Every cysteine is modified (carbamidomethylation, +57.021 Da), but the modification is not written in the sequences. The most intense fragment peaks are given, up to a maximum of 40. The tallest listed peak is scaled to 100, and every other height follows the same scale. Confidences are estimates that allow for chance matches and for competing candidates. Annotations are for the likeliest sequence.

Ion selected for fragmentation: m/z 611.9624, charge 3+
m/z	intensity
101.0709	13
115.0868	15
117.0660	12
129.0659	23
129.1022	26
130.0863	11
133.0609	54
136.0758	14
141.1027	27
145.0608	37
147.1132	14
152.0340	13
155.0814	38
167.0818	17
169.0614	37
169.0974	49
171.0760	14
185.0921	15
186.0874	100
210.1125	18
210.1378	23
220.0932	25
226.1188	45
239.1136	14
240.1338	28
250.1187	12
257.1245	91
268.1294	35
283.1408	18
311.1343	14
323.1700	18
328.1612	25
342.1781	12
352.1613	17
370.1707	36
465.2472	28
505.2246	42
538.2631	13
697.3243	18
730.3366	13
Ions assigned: 186.0874 b2; 257.1245 b3; 133.0609 y2; 169.0974 int AP; 226.1188 int QP; 505.2246 y6; 155.0814 int PG; 169.0614 b2-NH3; 145.0608 int GS; 370.1707 int PGSQ; 240.1338 int AAP; 465.2472 int PAAPGA; 141.1027 int AP-CO; 220.0932 y3; 328.1612 b4; 129.0659 int GA; 323.1700 int PGAP; 697.3243 b8; 167.0818 int PS-H2O; 185.0921 int PS; 311.1343 b4-NH3; 239.1136 b3-H2O; 101.0709 imm. Q; 538.2631 int PGSQPA; 730.3366 y9; 117.0660 int GS-CO
ID: GQAAPGSQPAPAAPGAPSTSGG
Conf.: probable
Runners-up: none found
Mass error: +0.0 ppm
Matched intensity: 78%
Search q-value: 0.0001
Protein match: Ca2+ sensor (EF-Hand superfamily) (H16_A3531, Q0K5Y1)
Location: 180-201
Measured neutral mass: 1832.865 Da
Order taken from the database: G1-Q2, P5-Q8, P9-A13, P14-A16, P17-T19

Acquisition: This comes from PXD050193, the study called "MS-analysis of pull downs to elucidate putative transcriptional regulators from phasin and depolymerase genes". The sample material stems from Cupriavidus necator H16. The sample: strain: Re2058/pCB113 (derived from H16); material: promoter pull-down eluate from crude protein extract; medium: mineral salts medium with canola oil and urea; treatment: promoter DNA pull-down. Enzyme: trypsin. Data acquired on Q Exactive HF. The peak lists were processed by MaxQuant, which moves fragments of known charge to their 1+ m/z.